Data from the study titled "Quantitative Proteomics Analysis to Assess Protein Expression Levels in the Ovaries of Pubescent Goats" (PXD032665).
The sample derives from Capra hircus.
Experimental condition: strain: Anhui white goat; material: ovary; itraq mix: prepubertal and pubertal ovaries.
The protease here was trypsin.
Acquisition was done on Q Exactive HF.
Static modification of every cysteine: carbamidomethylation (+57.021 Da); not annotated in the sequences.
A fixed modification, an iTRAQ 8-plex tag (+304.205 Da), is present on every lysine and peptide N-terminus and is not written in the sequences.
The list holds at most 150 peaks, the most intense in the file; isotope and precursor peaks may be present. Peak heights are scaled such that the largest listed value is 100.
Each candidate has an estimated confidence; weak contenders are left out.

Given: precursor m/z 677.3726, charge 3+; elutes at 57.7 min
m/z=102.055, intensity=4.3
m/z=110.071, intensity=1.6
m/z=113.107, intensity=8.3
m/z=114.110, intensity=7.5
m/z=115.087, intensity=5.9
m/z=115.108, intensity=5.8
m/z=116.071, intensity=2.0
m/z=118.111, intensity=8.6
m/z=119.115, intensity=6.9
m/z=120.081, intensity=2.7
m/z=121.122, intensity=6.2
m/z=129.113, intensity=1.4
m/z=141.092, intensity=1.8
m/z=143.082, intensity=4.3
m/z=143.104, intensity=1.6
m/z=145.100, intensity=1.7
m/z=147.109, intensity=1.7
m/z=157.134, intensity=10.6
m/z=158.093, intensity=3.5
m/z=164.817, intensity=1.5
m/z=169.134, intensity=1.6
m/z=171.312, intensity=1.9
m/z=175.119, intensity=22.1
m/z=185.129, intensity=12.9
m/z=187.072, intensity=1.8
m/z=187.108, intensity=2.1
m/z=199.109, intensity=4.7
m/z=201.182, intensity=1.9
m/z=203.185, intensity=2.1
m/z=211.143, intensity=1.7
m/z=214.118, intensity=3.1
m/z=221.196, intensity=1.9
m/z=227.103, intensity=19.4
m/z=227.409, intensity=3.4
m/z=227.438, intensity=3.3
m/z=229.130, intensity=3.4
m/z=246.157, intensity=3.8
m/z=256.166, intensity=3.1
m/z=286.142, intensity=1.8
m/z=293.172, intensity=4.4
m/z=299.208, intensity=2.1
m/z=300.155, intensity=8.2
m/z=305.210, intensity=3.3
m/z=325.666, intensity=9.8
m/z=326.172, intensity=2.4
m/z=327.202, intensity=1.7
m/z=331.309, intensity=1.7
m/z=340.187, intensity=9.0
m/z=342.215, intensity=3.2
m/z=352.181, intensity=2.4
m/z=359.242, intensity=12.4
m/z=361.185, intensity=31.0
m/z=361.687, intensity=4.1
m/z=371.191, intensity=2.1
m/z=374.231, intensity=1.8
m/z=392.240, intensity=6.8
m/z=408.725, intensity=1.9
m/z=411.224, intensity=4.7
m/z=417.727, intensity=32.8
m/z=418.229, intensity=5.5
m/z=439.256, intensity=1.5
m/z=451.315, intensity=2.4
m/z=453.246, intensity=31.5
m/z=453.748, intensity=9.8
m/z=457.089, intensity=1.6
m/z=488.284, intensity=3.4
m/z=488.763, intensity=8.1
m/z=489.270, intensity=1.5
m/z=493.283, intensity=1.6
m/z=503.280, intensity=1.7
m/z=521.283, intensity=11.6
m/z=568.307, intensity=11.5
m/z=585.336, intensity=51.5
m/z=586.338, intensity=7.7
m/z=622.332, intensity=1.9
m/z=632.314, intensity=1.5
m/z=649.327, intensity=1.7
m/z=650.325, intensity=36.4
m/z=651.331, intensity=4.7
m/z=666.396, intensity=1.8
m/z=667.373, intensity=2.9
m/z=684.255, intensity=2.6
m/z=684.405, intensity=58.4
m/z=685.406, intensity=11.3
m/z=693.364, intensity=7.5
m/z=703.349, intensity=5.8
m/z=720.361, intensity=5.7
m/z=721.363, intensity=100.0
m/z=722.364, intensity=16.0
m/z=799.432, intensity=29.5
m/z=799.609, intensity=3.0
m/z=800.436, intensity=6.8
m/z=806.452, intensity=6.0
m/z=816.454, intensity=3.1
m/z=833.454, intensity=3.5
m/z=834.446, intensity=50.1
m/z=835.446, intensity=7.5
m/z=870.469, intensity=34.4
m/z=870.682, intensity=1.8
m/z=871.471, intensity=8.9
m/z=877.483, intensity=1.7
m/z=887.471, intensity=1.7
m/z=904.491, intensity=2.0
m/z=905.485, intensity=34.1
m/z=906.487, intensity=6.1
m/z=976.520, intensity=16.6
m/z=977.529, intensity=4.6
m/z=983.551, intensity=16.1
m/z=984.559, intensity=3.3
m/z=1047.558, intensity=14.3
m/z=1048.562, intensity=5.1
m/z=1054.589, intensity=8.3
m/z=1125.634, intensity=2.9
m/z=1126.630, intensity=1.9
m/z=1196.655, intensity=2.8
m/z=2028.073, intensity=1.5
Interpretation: SEEALAAALADVPELAR
Confidence: secure, 99%
PTMs: only the fixed ones
Elemental formula: C81[13C]7H148N23[15N]O30
Error: -1.9 ppm
Bonds covered: 16 of 16
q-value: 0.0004
Precursor neutral mass: 2029.096 Da
Order not shown by the fragments: none
Annotated peaks: imm(E) (102.055) | tag reporter (113.107) | tag reporter (114.110) | AA-CO internal (115.087) | tag reporter (115.108) | tag reporter (118.111) | tag reporter (119.115) | tag reporter (121.122) | imm(R) (129.113) | AA internal (143.082) | AL-CO internal (157.134) | y1-NH3 (158.093) | y1 (175.119) | AL internal (185.129) | AD internal (187.072) | PE-CO internal (199.109) | AAA internal (214.118) | PE internal (227.103) | y2-NH3 (229.130) | y2 (246.157) | ALA internal (256.166) | ADV internal (286.142) | y5++ (293.172) | LAD internal (300.155) | VPE internal (326.172) | ALAA internal (327.202) | PEL internal (340.187) | y3-NH3 (342.215) | y3 (359.242) | ALAD internal (371.191) | b1 (392.240) | PELA internal (411.224) | VPEL internal (439.256) | y4 (488.284) | a2 (493.283) | b2-H2O (503.280) | b2 (521.283) | y5-NH3 (568.307) | y5 (585.336) | y5 iso1 (586.338) | a3 (622.332) | b3-H2O (632.314) | b3 (650.325) | b3 iso1 (651.331) | y6-H2O (666.396) | y6-NH3 (667.373) | y6 (684.405) | y6 iso1 (685.406) | b4-H2O (703.349) | b4 (721.363) | b4 iso1 (722.364) | y7 (799.432) | y7 iso1 (800.436) | a5 (806.452) | b5-H2O (816.454) | b5 (834.446) | b5 iso1 (835.446) | y8 (870.469) | y8 iso1 (871.471) | b6-H2O (887.471) | b6 (905.485) | b6 iso1 (906.487) | b7 (976.520) | b7 iso1 (977.529) | y9 (983.551) | y9 iso1 (984.559) | b8 (1047.558) | b8 iso1 (1048.562) | y10 (1054.589) | y11 (1125.634) | y11 iso1 (1126.630) | y12 (1196.655)